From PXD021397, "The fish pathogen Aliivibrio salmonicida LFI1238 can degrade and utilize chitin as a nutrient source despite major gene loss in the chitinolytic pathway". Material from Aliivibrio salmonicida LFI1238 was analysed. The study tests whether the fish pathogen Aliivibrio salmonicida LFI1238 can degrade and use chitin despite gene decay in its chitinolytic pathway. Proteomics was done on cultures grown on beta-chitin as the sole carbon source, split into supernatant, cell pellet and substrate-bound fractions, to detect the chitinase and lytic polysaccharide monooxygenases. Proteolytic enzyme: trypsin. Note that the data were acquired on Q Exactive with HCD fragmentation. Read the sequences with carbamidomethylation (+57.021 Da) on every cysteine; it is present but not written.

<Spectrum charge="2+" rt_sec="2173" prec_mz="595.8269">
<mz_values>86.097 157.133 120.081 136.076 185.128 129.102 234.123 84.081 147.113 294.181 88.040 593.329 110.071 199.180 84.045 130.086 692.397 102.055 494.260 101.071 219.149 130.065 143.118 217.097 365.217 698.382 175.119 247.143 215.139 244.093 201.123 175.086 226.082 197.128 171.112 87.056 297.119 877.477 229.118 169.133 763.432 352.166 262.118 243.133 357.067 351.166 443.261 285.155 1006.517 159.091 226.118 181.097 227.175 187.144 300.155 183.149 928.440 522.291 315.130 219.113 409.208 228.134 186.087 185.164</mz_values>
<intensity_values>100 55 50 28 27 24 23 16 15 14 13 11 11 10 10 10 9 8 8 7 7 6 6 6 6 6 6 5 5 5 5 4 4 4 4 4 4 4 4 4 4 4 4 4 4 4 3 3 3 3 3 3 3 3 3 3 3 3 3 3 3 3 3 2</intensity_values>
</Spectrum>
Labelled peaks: 84.045 is Imm-E-H2O; 84.081 is Imm-K-NH3; 86.097 is Imm-L/I; 87.056 is Imm-N; 102.055 is Imm-E; 120.081 is Imm-F; 129.102 is y1-H2O; 130.086 is y1-NH3; 143.118 is int AV-CO; 147.113 is y1; 157.133 is a2; 171.112 is int AV; 185.128 is b2; 186.087 is int NA; 201.123 is int VE-CO; 215.139 is int LE-CO; 219.113 is int AF; 226.082 is int EN-H2O; 229.118 is int VE; 243.133 is int LE; 244.093 is int EN; 285.155 is int NAV; 294.181 is y2; 297.119 is int ENA-H2O; 300.155 is int VEA; 315.130 is int ENA; 365.217 is y3; 494.260 is y4; 593.329 is y5; 692.397 is y6; 763.432 is y7; 877.477 is y8; 1006.517 is y9
Match: ALENAVVEAFK (confident, 99%)
PTMs: none; Formula: C54H87N13O17; Theoretical neutral mass: 1189.6343 Da; Precursor error: +4.2 ppm; Share of listed intensity explained: 69%; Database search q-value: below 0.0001; Protein: Regulator of ribonuclease activity B (rraB, B6EMS8); Position in protein: 52-62; Protein's organism: Aliivibrio salmonicida; Stretches of unproven order: A1-L2